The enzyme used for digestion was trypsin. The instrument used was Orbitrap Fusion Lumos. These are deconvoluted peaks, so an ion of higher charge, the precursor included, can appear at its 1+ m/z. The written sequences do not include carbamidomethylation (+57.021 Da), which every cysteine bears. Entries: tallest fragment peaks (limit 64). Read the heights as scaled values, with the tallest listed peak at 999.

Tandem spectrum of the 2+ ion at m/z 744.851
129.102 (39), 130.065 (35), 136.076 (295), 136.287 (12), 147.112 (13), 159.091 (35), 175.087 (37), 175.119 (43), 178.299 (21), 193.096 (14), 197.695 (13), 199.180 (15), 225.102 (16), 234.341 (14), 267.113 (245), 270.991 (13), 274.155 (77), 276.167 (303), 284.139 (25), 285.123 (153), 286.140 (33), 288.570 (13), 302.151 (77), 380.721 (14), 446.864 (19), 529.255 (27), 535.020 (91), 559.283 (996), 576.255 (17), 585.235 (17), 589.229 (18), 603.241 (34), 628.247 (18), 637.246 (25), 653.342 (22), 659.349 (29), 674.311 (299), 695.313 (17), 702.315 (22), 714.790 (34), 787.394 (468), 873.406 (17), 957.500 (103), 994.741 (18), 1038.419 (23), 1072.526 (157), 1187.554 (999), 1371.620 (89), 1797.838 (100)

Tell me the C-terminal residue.
R, arginine.

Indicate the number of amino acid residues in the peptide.
Peptide length = 13 residues.

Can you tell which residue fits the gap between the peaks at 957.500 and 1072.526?
The two peaks differ by 115.026; this matches aspartate (D), residue mass 115.027.

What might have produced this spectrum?
VW(+15.99)DDGIIDPADTR, probable

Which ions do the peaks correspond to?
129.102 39 ?
130.065 35 ?
136.076 295 ?
136.287 12 ?
147.112 13 ?
159.091 35 immonium W
175.087 37 ?
175.119 43 y1
178.299 21 ?
193.096 14 ?
197.695 13 ?
199.180 15 ?
225.102 16 ?
234.341 14 ?
267.113 245 ?
270.991 13 ?
274.155 77 a2
276.167 303 y2
284.139 25 b2-H2O
285.123 153 ?
286.140 33 int. DGI
288.570 13 ?
302.151 77 b2
380.721 14 ?
446.864 19 ?
529.255 27 ?
535.020 91 ?
559.283 996 y5
576.255 17 ?
585.235 17 ?
589.229 18 b5
603.241 34 ?
628.247 18 ?
637.246 25 ?
653.342 22 ?
659.349 29 ?
674.311 299 y6
695.313 17 y12++
702.315 22 b6
714.790 34 ?
787.394 468 y7
873.406 17 ?
957.500 103 y9
994.741 18 ?
1038.419 23 ?
1072.526 157 y10
1187.554 999 y11
1371.620 89 y12-H2O
1797.838 100 ?

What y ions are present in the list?
y1, y2, y5, y6, y7, y9, y10, y11 and y12.

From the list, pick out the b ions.
b2, b5 and b6.